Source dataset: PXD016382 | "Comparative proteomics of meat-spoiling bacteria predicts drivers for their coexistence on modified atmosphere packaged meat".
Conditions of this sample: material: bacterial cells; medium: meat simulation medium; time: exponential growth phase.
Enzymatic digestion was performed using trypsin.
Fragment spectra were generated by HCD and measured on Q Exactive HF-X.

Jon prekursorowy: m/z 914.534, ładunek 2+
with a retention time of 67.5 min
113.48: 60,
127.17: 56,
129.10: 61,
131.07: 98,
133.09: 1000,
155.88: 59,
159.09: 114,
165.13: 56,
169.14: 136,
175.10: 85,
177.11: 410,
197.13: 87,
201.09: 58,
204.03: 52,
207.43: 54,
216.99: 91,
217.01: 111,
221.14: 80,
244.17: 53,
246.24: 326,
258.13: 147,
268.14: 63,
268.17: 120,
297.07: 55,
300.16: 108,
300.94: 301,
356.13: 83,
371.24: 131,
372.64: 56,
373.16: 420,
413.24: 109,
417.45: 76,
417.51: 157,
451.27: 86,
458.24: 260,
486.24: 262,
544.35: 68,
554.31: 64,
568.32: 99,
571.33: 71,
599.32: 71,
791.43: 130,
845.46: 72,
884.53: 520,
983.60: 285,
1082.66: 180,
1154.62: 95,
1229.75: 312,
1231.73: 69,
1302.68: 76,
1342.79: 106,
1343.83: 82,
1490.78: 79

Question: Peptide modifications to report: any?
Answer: None to report.

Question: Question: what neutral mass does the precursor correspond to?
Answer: 1827.053 Da, from (m/z − 1.00728) × 2.

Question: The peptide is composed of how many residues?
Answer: Number of residues: 17.

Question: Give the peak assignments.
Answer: {"129.10": "y1-H2O", "159.09": "Imm-W", "258.13": "b2", "268.17": "int(VPA)", "373.16": "b3", "413.24": "int(ADII)", "458.24": "a4", "486.24": "b4", "544.35": "y5", "568.32": "int(PATANL)", "571.33": "a5", "599.32": "b5", "845.46": "b7", "884.53": "y9", "983.60": "y10", "1082.66": "y11", "1229.75": "y12", "1342.79": "y13"}

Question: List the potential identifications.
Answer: WADIIFVVPATANLIGK
Confidence in the match: 99%

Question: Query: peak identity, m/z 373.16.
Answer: Ion: b3. m/z: 373.16. Corresponds to the first 3 residues (WAD), charge 1+.

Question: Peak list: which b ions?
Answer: b2, b3, b4, b5 and b7.